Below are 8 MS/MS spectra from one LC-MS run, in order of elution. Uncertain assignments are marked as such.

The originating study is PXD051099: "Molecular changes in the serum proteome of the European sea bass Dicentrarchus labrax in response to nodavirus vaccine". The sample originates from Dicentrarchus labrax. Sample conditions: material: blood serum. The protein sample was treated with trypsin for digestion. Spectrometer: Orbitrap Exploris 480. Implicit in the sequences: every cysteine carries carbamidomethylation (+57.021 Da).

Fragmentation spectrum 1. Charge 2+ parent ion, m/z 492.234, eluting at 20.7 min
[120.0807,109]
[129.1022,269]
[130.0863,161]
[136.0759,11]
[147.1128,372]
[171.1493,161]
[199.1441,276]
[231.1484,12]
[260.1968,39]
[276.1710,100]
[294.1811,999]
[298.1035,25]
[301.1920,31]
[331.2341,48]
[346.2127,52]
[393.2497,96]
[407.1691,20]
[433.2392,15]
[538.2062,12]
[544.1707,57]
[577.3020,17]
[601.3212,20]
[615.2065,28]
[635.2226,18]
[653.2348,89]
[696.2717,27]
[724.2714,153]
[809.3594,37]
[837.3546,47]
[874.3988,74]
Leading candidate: HT(-h2o)ADMDALK (prob. 0.50); alternatively HTAD(-h2o)MDALK (prob. 0.40)
Localization is not certain.
Peaks accounted for (top candidate):
* 129.10 = y1-H2O
* 130.09 = y1-NH3
* 147.11 = y1
* 260.20 = y2
* 331.23 = y3
* 407.17 = b4
* 538.21 = b5
* 577.30 = y5
* 635.22 = b6-H2O
* 653.23 = b6
* 724.27 = b7
* 809.36 = a8
* 837.35 = b8

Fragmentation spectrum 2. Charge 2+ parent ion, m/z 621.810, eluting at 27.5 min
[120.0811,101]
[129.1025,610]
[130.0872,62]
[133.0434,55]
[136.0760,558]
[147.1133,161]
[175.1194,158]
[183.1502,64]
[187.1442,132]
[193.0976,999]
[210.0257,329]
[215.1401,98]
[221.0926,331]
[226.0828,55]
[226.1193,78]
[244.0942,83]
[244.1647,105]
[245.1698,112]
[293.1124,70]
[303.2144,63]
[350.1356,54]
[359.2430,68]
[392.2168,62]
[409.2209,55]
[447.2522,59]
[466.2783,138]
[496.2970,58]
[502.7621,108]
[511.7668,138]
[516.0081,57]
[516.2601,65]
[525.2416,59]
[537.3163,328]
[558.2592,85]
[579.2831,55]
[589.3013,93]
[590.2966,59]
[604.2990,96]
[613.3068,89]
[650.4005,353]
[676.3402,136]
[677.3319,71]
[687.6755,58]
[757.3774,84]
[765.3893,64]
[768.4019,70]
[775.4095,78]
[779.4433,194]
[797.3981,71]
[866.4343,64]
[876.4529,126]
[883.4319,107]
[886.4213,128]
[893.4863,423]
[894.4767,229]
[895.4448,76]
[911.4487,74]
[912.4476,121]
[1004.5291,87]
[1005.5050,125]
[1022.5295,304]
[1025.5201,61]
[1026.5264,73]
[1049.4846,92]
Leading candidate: GYENQ(deam)LAYRK (prob. 0.99)
Peaks accounted for:
* 129.10 = y1-H2O
* 130.09 = y1-NH3
* 136.08 = immonium Y
* 147.11 = y1
* 193.10 = a2
* 221.09 = b2
* 226.08 = int(EN-H2O)
* 244.09 = int(EN)
* 293.11 = int(YE)
* 303.21 = y2
* 350.14 = b3
* 466.28 = y3
* 502.76 = y8-H2O++
* 511.77 = y8++
* 537.32 = y4
* 650.40 = y5
* 779.44 = y6
* 876.45 = y7-NH3
* 893.49 = y7
* 1005.51 = y8-NH3
* 1022.53 = y8

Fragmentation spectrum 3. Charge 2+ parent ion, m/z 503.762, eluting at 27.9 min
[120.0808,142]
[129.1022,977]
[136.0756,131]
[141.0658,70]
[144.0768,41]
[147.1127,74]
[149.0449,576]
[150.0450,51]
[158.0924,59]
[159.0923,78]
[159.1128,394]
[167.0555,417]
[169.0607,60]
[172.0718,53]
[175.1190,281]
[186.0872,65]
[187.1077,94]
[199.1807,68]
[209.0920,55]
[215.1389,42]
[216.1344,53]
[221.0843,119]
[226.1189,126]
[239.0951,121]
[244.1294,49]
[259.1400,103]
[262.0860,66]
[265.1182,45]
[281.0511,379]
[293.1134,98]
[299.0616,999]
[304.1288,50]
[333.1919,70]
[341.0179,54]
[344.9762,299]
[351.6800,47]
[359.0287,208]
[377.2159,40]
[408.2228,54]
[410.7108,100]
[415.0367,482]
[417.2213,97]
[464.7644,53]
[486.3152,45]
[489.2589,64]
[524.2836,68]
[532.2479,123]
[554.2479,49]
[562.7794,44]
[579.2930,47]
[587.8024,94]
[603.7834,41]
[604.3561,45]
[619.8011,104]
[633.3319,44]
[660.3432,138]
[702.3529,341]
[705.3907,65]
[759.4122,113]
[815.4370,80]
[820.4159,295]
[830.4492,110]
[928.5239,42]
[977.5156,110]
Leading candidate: SVDTDKVSR (prob. 0.30)
Peaks accounted for:
* 158.09 = y1-NH3
* 159.11 = a2
* 175.12 = y1
* 187.11 = b2
* 410.71 = y7++
* 705.39 = y6
* 820.42 = y7

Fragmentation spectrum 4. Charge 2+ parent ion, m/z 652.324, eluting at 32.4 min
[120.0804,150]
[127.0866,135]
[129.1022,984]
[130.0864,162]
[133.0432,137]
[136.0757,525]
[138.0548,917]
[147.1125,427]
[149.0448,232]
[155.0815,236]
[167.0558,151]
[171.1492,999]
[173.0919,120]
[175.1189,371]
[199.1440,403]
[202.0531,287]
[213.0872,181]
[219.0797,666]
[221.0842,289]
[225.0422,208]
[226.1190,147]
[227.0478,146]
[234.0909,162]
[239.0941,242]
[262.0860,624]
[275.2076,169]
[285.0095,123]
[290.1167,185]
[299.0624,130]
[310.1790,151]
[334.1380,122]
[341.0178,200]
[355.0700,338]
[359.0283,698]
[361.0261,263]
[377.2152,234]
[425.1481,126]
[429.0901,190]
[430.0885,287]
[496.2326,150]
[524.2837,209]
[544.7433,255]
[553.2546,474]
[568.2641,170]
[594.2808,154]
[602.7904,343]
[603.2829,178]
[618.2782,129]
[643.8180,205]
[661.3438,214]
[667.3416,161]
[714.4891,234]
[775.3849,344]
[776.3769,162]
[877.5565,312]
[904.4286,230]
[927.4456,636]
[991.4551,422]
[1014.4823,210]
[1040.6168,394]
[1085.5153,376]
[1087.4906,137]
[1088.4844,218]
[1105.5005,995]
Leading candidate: VVNSENHFTTR (prob. 0.99)
Peaks accounted for:
* 120.08 = immonium F
* 171.15 = a2
* 175.12 = y1
* 199.14 = b2
* 377.22 = y3
* 496.23 = y8++
* 524.28 = y4
* 544.74 = y9-NH3++
* 553.25 = y9++
* 594.28 = y10-NH3++
* 602.79 = y10++
* 661.34 = y5
* 775.38 = y6
* 904.43 = y7
* 991.46 = y8
* 1087.49 = y9-H2O
* 1088.48 = y9-NH3
* 1105.50 = y9

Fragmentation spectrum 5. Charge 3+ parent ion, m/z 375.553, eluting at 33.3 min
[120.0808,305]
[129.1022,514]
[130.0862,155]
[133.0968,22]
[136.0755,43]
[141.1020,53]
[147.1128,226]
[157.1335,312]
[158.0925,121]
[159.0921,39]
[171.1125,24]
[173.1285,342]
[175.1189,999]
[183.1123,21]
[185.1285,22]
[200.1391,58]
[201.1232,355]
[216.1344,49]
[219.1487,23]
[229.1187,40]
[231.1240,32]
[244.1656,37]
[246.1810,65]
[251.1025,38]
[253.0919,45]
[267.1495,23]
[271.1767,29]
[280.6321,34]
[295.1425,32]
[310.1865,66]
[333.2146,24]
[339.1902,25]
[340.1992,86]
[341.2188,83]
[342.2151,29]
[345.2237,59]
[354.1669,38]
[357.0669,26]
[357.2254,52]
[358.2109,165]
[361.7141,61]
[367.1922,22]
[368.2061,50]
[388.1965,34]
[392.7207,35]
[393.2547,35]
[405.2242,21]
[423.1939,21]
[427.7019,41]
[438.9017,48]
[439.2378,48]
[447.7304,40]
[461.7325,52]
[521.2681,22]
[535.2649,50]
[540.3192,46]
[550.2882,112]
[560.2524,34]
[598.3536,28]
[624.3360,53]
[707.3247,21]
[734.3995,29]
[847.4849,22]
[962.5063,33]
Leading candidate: NILWKEPPK (prob. 0.55)
Peaks accounted for:
* 129.10 = y1-H2O
* 130.09 = y1-NH3
* 147.11 = y1
* 159.09 = immonium W
* 171.11 = y3++
* 200.14 = a2
* 244.17 = y2
* 341.22 = b3
* 392.72 = b6++
* 598.35 = y5

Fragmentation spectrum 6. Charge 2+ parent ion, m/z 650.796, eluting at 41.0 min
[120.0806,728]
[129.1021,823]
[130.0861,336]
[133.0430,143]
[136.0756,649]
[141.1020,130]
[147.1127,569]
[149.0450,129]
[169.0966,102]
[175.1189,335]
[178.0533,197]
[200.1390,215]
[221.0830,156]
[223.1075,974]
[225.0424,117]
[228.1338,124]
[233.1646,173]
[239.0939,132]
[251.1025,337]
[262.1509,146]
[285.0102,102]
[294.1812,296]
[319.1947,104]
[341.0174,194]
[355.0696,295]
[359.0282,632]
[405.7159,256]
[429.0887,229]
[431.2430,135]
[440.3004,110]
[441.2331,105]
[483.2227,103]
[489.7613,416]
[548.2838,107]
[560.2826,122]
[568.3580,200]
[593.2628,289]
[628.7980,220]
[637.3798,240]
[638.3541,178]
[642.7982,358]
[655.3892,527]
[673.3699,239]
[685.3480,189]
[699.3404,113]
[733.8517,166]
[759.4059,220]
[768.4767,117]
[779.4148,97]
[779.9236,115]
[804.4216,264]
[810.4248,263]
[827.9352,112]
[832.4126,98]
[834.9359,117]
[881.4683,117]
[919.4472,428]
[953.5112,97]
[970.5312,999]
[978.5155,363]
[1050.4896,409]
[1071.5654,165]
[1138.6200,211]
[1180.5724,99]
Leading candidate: SYMDSNEIVSR (prob. 0.80)
Peaks accounted for:
* 136.08 = immonium Y
* 175.12 = y1
* 223.11 = a2
* 251.10 = b2
* 262.15 = y2
* 804.42 = y7
* 919.45 = y8
* 1050.49 = y9

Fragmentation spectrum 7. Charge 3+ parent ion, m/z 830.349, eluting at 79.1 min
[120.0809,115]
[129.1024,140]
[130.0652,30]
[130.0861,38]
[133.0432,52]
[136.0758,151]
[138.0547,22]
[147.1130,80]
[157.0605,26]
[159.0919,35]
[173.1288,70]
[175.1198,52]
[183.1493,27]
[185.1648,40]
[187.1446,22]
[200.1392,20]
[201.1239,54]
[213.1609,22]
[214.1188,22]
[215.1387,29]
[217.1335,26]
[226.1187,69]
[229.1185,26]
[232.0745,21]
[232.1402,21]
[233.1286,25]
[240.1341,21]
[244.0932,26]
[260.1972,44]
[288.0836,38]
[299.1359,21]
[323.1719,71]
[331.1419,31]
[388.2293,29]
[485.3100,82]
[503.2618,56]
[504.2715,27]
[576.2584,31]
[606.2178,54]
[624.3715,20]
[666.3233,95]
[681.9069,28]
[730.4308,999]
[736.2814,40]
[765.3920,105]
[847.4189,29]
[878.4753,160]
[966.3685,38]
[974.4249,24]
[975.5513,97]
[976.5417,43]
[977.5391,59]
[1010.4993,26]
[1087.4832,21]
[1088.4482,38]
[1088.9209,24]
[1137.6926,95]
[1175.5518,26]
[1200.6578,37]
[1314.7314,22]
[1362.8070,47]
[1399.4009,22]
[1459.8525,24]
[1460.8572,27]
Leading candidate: TCDSCGDQGMN(deam)GDLVIVYDVNR (prob. 0.75); alternatively TCDSCGDQ(deam)GMNGDLVIVYDVNR (prob. 0.05)
Localization is not certain.
Peaks accounted for (top candidate):
* 133.04 = immonium C(cam)
* 136.08 = immonium Y
* 175.12 = y1
* 388.23 = y3
* 503.26 = y4
* 666.32 = y5
* 765.39 = y6
* 847.42 = y15++
* 878.48 = y7
* 977.54 = y8

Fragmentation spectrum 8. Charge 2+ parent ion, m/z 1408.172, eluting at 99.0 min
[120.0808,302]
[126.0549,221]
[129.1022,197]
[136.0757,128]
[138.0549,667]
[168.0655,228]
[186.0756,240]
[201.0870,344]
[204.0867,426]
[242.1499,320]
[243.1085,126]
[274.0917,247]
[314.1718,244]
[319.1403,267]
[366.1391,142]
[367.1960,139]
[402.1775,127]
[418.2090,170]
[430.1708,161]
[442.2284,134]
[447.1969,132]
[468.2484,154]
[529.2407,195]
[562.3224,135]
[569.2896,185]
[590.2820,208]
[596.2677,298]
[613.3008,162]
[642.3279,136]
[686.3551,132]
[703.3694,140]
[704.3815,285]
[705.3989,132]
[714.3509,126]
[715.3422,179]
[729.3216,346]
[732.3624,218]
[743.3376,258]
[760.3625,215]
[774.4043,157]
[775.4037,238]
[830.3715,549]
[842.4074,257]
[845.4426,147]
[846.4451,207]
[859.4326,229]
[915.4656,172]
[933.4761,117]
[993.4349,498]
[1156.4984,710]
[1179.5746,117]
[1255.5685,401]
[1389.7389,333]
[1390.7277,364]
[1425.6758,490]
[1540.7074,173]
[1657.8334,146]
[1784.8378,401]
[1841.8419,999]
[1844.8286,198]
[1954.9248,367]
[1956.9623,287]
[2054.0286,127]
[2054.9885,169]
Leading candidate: AEIQNGFVIGPFDGIVYYTCTTGYK with an M+2 precursor (prob. 0.90)
Peaks accounted for:
* 120.08 = immonium F
* 129.10 = y1-H2O
* 136.08 = immonium Y
* 201.09 = b2
* 242.15 = int(IQ)
* 243.11 = int(QN)
* 314.17 = b3
* 319.14 = int(NGF)
* 367.20 = y3
* 418.21 = int(NGFV)
* 442.23 = b4
* 447.20 = int(QNGF)
* 468.25 = y4
* 569.29 = y5
* 596.27 = b6-NH3
* 613.30 = b6
* 729.32 = y6
* 732.36 = a7
* 743.34 = b7-NH3
* 760.36 = b7
* 830.37 = y7
* 842.41 = b8-NH3
* 859.43 = b8
* 993.43 = y8
* 1156.50 = y9
* 1255.57 = y10
* 1425.68 = y12
* 1540.71 = y13
* 1784.84 = y15
* 1841.84 = y16
* 1954.92 = y17